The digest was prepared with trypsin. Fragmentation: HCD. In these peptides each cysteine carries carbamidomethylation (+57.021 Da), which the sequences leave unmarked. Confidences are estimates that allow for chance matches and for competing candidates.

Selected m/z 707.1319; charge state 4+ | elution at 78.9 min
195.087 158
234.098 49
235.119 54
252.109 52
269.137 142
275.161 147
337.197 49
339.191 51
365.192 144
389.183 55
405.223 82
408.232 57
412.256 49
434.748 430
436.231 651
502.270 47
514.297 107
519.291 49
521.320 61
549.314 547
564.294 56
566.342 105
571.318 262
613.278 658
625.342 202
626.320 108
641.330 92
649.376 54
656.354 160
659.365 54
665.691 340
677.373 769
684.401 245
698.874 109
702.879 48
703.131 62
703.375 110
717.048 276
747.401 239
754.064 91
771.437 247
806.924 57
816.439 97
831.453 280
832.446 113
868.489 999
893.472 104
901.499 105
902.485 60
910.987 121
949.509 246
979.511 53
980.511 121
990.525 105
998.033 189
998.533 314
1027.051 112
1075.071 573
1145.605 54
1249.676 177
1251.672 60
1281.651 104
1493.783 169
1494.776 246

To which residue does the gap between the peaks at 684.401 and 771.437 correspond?
Spacing 87.036 -> serine (S), residue mass 87.032.

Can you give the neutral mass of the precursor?
Neutral mass = 4 × (m/z − 1.00728) = 2824.498 Da.

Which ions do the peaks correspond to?
868.489 y8
677.373 b7
436.231 b5
1075.071 y20²⁺
549.314 b6
434.748 y8²⁺
665.691 y18³⁺
998.533 y18²⁺ isotope
831.453 b9
717.048 y20³⁺
571.318 y5
771.437 y7
1494.776 y13 isotope
949.509 y17²⁺
684.401 y6
747.401 y13²⁺
625.342 y11²⁺
998.033 y18²⁺
1249.676 y11
1493.783 y13
195.087 b2
275.161 b6²⁺
365.192 b4
910.987 b18²⁺
703.375 precursor-NH3⁴⁺ 2nd isotope
698.874 y12²⁺
514.297 y4
405.223 internal PGLH
703.131 precursor-NH3⁴⁺ isotope
521.320 a6
408.232 a5
806.924 y14-H2O²⁺
235.119 internal HP
649.376 a7
659.365 b7-H2O
979.511 b19²⁺
252.109 b3
339.191 b7²⁺
234.098 b3-H2O
337.197 a4
519.291 internal PGPPGL
702.879 precursor-NH3⁴⁺

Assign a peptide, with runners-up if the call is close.
HGGLALQPGPPGLHPFPFHPSLGPLER
How sure: 99%

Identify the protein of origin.
Atrophin-1 (ATN1, P54259), residues 974 to 1000.

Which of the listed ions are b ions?
b2, b3, b4, b5, b6, b7, b9, b18 and b19.